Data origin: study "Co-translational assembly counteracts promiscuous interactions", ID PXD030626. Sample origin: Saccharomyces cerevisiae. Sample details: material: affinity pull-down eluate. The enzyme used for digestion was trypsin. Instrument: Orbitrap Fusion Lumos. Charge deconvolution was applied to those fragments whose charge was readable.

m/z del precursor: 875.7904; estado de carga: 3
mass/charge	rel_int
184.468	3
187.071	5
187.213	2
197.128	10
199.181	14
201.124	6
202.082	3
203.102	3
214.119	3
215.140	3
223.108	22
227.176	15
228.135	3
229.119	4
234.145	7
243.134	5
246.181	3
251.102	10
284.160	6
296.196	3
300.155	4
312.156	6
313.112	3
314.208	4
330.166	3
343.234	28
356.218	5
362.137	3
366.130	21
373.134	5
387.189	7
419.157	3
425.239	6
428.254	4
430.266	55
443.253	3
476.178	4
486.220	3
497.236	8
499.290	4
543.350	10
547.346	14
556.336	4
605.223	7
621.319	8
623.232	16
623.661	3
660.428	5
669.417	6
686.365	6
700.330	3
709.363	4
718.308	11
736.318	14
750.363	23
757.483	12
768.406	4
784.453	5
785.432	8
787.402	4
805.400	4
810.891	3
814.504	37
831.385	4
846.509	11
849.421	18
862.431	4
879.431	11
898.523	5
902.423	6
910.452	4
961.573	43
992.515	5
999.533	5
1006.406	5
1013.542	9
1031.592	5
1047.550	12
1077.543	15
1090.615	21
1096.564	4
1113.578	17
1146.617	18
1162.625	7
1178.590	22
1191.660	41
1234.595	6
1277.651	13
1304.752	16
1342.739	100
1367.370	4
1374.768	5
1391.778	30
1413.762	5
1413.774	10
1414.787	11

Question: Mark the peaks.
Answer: y(2) at 246.181, y(3) at 343.234, y(4) at 430.266, y(5) at 543.350, y(7) at 757.483, y(8) at 814.504, y(9) at 961.573, y(10) at 1090.615, y(11) at 1191.660, y(12) at 1304.752, y(13) at 1391.778, b(2) at 251.102, b(3) at 366.130, b(6) at 623.232, b(7) at 736.318, b(12) at 1234.595, b(4)-H2O at 419.157, b(5)-H2O at 476.178, b(6)-H2O at 605.223, b(7)-H2O at 718.308, b(8)-H2O at 831.385, b(9)-H2O at 902.423, a(2) at 223.108, internal DA at 187.071, internal PV at 197.128, internal IL-CO at 199.181, internal IS at 201.124, internal SN at 202.082, internal LT at 215.140, internal IL at 227.176, internal NI at 228.135, internal EI at 243.134, internal SPV at 284.160, internal ISL-H2O at 296.196, internal GEI at 300.155, internal ISL at 314.208, internal EIL at 356.218, internal DAGE at 373.134, internal NISL at 428.254

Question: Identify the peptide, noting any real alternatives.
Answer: SYDAGEILASNISLTEFGTLLSPVK (0.99)

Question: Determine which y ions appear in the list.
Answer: y2, y3, y4, y5, y7, y8, y9, y10, y11, y12 and y13.

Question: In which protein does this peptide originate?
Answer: U3 small nucleolar RNA-associated protein 20 (UTP20, P35194), residues 1750 to 1774.

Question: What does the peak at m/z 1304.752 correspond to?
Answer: Ion: y(12). m/z: 1304.752. Corresponds to the last 12 residues (LTEFGTLLSPVK), charge 1+.

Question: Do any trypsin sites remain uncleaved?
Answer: Missed sites: 0.